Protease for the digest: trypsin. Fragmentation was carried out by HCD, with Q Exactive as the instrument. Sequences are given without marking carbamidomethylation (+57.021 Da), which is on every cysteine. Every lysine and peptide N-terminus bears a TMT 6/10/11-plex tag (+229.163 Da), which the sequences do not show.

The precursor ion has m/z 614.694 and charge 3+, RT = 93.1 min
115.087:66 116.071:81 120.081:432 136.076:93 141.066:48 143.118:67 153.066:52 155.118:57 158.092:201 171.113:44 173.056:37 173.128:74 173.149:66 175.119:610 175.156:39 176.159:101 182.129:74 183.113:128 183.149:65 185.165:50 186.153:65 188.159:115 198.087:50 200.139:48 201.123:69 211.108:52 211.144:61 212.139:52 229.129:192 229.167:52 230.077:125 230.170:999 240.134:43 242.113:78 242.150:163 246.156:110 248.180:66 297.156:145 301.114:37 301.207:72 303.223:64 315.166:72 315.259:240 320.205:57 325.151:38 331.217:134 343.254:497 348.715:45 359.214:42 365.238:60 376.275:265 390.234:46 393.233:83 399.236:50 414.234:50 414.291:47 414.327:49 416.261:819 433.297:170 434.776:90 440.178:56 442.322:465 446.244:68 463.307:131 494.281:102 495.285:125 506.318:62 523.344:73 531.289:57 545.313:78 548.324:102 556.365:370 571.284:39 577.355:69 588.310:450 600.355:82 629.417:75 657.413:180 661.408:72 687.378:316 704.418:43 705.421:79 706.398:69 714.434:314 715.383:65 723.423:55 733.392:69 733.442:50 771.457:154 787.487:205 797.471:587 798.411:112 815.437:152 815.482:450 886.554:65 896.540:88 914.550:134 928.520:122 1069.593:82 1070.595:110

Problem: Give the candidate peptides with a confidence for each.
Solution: IVNTGTVLQVGDGIAR, probability 0.99

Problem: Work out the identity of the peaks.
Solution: 143.118 internal GI-CO, 158.092 y1-NH3, 171.113 internal GI, 173.056 internal GD, 173.128 internal TV-CO, 175.119 y1, 183.113 internal TV-H2O, 201.123 internal TV, 229.129 y2-NH3, 230.077 internal GDG, 230.170 tag ion, 242.150 internal LQ, 246.156 y2, 297.156 internal VNT-H2O, 315.166 internal VNT, 315.259 a1, 343.254 b1, 399.236 y4-NH3, 414.327 a2, 416.261 y4, 442.322 b2, 531.289 y5, 556.365 b3, 571.284 y6-NH3, 588.310 y6, 629.417 a4, 657.413 b4, 687.378 y7, 714.434 b5, 787.487 a6, 797.471 b6-H2O, 798.411 y8-NH3, 815.437 y8, 815.482 b6, 886.554 a7, 896.540 b7-H2O, 914.550 b7, 928.520 y9